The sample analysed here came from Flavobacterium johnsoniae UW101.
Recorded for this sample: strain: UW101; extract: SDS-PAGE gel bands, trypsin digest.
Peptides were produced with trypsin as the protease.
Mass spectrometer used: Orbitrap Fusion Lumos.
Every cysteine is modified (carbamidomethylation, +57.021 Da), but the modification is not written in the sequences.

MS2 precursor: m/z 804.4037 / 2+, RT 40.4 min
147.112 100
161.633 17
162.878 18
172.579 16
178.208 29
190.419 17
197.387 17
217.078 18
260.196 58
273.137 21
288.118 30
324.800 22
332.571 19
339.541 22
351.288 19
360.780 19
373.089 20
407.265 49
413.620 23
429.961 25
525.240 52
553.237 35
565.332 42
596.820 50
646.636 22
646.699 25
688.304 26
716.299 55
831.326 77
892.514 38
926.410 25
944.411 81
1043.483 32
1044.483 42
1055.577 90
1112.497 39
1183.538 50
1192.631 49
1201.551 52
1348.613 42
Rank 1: TGEQHYDIVSAFIK 0.99
Formula: C73H110N18O23; Matched intensity: 72%; Backbone bonds with an ion: 10 of 13; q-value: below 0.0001; Residues the ladder does not order: T1-E3, S10-A11
Peak labels: y1 (147.112) | y2 (260.196) | y3 (407.265) | y5 (565.332) | y8 (892.514) | y9 (1055.577) | y10 (1192.631) | y10^2+ (596.820) | b3 (288.118) | b5 (553.237) | b6 (716.299) | b7 (831.326) | b8 (944.411) | b9 (1043.483) | b11 (1201.551) | b12 (1348.613) | b8-H2O (926.410) | b10-H2O (1112.497) | b11-H2O (1183.538) | a5 (525.240) | a6 (688.304)